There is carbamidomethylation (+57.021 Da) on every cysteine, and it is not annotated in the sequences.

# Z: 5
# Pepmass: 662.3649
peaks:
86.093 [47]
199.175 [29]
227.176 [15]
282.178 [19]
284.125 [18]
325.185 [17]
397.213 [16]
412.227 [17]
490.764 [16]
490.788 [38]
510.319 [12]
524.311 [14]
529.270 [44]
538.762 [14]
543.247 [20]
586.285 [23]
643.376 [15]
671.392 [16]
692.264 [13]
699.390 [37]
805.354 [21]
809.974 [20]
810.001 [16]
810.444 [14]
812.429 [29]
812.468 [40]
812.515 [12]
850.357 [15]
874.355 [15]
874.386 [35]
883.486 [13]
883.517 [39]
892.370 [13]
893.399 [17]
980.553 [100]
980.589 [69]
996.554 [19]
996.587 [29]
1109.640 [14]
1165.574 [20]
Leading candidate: LLGTQHGEGNSALSPLNPGELLIALHNIDSVK - uncertain, 60%; alternatively other - uncertain, 40%
Peak labels:
mz,ion
227.176,b2
538.762,b11-H2O^2
809.974,y15^2
812.429,y7
996.554,y9
1109.640,y10
1165.574,b12

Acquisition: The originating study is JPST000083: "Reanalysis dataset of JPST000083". Sample organism: Homo sapiens. Conditions of this sample: strain: 414C2 induced pluripotent stem cell line; material: cells. Cleaved with trypsin. The measurements were made on TripleTOF 5600.